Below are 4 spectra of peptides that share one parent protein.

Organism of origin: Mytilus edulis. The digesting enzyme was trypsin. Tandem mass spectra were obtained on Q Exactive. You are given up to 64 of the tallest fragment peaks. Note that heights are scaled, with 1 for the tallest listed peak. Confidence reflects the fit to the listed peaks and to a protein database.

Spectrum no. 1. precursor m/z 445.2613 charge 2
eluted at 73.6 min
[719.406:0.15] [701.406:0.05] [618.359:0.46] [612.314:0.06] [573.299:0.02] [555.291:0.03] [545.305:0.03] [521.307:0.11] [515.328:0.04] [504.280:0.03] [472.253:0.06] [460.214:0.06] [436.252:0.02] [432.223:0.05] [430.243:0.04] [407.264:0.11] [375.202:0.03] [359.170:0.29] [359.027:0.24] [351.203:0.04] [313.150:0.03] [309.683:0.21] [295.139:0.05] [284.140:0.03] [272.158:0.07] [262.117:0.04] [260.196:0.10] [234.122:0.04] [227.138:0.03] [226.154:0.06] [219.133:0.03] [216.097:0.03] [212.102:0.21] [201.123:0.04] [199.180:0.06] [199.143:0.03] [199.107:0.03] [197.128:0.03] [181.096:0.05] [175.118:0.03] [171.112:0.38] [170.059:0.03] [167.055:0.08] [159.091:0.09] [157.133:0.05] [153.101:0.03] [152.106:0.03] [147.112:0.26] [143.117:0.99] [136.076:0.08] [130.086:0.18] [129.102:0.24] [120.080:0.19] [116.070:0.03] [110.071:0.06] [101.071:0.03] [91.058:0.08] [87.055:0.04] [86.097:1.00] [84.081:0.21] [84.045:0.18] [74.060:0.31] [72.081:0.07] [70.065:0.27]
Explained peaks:
147.11	y1
260.20	y2
407.26	y3
521.31	y4
618.36	y5
309.68	y5^2
719.41	y6
171.11	b2
272.16	b3
129.10	y1-H2O
130.09	y1-NH3
504.28	y4-NH3
153.10	b2-H2O
351.20	b4-H2O
612.31	b6-H2O
143.12	a2
436.25	precursor-H2O^2
181.10	TP-H2O internal
199.11	TP internal
212.10	PN internal
234.12	NF-CO internal
262.12	NF internal
295.14	TPN-H2O internal
313.15	TPN internal
359.17	PNF internal
375.20	NFL internal
460.21	TPNF internal
472.25	PNFL internal
70.07	immonium P
74.06	immonium T
84.08	immonium K-NH3
86.10	immonium L/I
87.06	immonium N
120.08	immonium F
Assignment: GLTPNFLK (confidence 99%)

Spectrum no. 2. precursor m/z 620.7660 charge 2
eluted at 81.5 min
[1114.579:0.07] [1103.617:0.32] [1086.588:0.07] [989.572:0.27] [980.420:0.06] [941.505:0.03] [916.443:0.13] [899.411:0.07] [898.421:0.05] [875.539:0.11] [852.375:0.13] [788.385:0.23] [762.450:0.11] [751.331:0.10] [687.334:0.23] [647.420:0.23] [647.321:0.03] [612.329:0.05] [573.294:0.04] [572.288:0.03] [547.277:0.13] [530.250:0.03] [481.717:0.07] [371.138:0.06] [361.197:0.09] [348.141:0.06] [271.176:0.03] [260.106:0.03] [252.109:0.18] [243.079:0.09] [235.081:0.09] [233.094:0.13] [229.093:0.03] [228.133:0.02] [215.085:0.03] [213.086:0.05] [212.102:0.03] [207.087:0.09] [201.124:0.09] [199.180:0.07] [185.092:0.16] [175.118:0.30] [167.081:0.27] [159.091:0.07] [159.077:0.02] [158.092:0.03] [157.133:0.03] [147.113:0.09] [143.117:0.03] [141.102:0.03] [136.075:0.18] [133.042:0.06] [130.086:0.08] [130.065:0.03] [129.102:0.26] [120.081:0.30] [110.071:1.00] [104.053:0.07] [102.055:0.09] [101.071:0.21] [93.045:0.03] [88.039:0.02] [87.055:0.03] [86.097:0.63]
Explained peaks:
175.12	y1
361.20	y2
547.28	y3
751.33	y5
852.38	y6
158.09	y1-NH3
530.25	y3-NH3
687.33	y5-CH4SO
788.39	y6-CH4SO
916.44	y7-CH4SO
481.72	y7-H2O^2
243.08	b2-H2O
371.14	b3-H2O
102.06	a1
233.09	a2
101.07	immonium Q
104.05	immonium M
159.09	immonium W
Assignment: EMQTGM[Oxidation]WWR (confidence 99%)
Apparently also in the isolation window: HNNLDFVIIR [z=2] - b2 252.11, y5 647.42, y6 762.45, y7 875.54, y8 989.57, y9 1103.62

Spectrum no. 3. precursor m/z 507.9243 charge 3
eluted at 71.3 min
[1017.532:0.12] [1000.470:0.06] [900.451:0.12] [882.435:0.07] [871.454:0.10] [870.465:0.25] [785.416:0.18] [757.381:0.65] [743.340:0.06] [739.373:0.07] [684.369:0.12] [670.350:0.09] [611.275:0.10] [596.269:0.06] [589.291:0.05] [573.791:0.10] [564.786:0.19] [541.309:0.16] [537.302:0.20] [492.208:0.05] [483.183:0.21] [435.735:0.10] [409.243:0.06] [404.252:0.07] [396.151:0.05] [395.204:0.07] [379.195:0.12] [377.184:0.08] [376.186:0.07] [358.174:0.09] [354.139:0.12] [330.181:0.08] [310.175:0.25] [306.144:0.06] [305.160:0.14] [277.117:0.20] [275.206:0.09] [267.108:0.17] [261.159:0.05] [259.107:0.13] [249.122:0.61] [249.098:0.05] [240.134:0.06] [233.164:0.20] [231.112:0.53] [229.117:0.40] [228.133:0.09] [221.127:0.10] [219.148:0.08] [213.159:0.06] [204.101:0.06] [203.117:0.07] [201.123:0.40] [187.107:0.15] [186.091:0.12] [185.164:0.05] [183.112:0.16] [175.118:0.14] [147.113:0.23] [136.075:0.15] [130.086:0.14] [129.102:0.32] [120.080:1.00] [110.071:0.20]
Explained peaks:
147.11	y1
275.21	y2
404.25	y3
541.31	y4
670.35	y5
757.38	y6
379.20	y6^2
870.47	y7
435.74	y7^2
1017.53	y8
573.79	y9^2
277.12	b2
376.19	b3
129.10	y1-H2O
130.09	y1-NH3
739.37	y6-H2O
564.79	y9-H2O^2
259.11	b2-H2O
358.17	b3-H2O
249.12	a2
183.11	IS-H2O internal
201.12	IS internal
229.12	VE internal
233.16	FI-CO internal
249.10	EH-H2O internal
261.16	FI internal
267.11	EH internal
354.14	SEH internal
395.20	HEK internal
396.15	EHE internal
483.18	SEHE internal
110.07	immonium H
120.08	immonium F
Assignment: EFVEFISEHEKK (confidence 99%)

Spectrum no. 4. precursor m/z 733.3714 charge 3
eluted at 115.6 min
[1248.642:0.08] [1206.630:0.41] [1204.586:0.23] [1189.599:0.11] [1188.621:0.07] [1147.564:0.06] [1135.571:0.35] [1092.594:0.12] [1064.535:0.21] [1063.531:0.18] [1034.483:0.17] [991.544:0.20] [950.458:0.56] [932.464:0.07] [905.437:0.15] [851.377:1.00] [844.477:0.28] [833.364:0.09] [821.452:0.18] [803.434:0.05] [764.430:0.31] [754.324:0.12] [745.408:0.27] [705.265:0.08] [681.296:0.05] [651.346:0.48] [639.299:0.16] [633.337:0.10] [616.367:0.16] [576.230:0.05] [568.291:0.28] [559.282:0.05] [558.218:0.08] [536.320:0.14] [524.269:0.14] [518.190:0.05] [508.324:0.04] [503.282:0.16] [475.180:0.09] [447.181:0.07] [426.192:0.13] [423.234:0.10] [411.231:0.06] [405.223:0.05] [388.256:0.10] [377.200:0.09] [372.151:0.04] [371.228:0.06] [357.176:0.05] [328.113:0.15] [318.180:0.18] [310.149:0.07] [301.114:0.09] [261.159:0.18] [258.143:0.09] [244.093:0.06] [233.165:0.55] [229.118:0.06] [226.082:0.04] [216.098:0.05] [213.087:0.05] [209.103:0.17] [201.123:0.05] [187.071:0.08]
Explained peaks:
377.20	y3
524.27	y4
639.30	y5
754.32	y6
851.38	y7
426.19	y7^2
1063.53	y9
209.10	b2
310.15	b3
423.23	b4
536.32	b5
651.35	b6
764.43	b7
821.45	b8
411.23	b8^2
1064.54	b10
1135.57	b11
568.29	b11^2
258.14	y2-H2O
833.36	y7-H2O
405.22	b4-H2O
633.34	b6-H2O
803.43	b8-H2O
559.28	b11-H2O^2
508.32	a5
187.07	GE internal
201.12	ID-CO internal
213.09	PD internal
216.10	EN-CO internal
226.08	EN-H2O internal
229.12	ID internal
244.09	EN internal
301.11	GEN internal
328.11	PDD internal
372.15	GENA internal
475.18	PDDF internal
576.23	PDDFT internal
Assignment: HATIIDIGENAIVPDDFTEK (confidence 99%)

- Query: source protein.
  SLC25A23S (MEDL_18831, A0A8S3RCR9).

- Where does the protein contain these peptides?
  EFVEFISEHEKK (74-85), HATIIDIGENAIVPDDFTEK (165-184), EMQTGMWWR (185-193), GLTPNFLK (437-444).

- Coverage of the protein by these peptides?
  Residues covered: 49; residues in the protein: 468; coverage: 10%.